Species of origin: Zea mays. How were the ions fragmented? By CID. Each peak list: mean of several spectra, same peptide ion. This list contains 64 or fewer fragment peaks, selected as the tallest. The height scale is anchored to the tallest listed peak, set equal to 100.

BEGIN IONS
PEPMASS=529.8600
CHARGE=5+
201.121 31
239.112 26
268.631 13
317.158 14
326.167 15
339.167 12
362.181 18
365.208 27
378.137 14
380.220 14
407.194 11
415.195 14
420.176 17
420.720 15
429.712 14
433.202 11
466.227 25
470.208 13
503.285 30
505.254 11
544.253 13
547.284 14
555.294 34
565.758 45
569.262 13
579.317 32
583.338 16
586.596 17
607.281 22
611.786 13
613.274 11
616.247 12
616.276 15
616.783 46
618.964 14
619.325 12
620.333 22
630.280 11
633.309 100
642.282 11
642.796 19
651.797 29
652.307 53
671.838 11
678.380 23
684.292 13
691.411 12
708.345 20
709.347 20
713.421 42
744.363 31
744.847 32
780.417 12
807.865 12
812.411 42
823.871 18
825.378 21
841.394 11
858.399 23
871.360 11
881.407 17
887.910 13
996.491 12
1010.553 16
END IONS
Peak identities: 201.121 -> a2 | 268.631 -> y4²⁺ | 317.158 -> y5²⁺ | 326.167 -> b3 | 565.758 -> y9²⁺ | 607.281 -> y10-H2O²⁺ | 616.276 -> y10²⁺ | 633.309 -> y5 | 642.796 -> y11-H2O²⁺ | 651.797 -> y11²⁺ | 708.345 -> y12²⁺ | 823.871 -> y14²⁺ | 887.910 -> y15²⁺
Peptide: DLPAITYPQC(+57.02)AIATC(+57.02)LSHPHHSR (90%)
PTMs: carbamidomethylation on C10 and carbamidomethylation on C15
Chemical formula: C114H177N35O34S2
Calculated mass: 2644.2639 Da
Intensity explained: 26%
Bond coverage: 9 of 22
Order taken from the database: D1-P3, A4-P8, C10-A11, C15-H18, H20-R23